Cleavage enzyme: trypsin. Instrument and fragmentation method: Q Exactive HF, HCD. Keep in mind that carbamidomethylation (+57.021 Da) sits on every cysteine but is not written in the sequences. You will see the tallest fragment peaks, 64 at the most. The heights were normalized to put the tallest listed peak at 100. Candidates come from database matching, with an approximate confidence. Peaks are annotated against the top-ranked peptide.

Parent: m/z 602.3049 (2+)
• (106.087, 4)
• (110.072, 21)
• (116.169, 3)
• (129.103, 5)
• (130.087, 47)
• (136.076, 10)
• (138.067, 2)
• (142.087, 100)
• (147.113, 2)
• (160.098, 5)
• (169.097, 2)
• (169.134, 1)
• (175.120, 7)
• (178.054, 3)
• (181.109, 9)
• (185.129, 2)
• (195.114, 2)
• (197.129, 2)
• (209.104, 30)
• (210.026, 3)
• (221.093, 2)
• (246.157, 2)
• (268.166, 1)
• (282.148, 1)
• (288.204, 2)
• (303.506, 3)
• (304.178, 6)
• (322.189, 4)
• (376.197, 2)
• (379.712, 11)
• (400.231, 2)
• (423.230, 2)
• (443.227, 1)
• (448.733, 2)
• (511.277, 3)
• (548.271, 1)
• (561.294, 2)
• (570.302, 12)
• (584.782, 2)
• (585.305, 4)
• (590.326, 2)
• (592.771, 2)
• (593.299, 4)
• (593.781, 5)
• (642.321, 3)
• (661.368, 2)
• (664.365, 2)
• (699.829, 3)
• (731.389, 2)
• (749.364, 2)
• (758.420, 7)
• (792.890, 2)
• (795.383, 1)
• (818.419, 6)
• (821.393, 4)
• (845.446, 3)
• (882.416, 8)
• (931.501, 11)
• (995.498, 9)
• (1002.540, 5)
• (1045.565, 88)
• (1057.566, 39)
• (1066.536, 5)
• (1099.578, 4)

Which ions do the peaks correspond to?
y1 +R at 175.12, y3 +PQ at 400.23, y6 +TFM[+15.9949] at 795.38, y7 +S at 882.42, y8 +I at 995.50, y9 +A at 1066.54, b2 +HA at 209.10, b3 +I at 322.19, y6-CH4SO at 731.39, y7-CH4SO at 818.42, y8-CH4SO at 931.50, y9-CH4SO at 1002.54, b3-H2O at 304.18, a2 at 181.11, precursor-CH4SO++ at 570.30, precursor-H2O++ at 593.30, immonium H at 110.07

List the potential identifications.
HAISTFM[+15.9949]PQR (0.99)

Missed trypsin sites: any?
None were missed.

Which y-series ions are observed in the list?
y1, y3, y6, y7, y8 and y9.

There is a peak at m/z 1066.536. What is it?
m/z: 1066.536 | Ion: y9 | Description: the last 9 residues (AISTFMPQR), charge 1+

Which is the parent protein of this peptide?
RNA-binding protein Hfq (hfq, A0A3D9JTL8, Cohnella phaseoli), residues 58 to 67 (other genes whose proteins hold it: 1).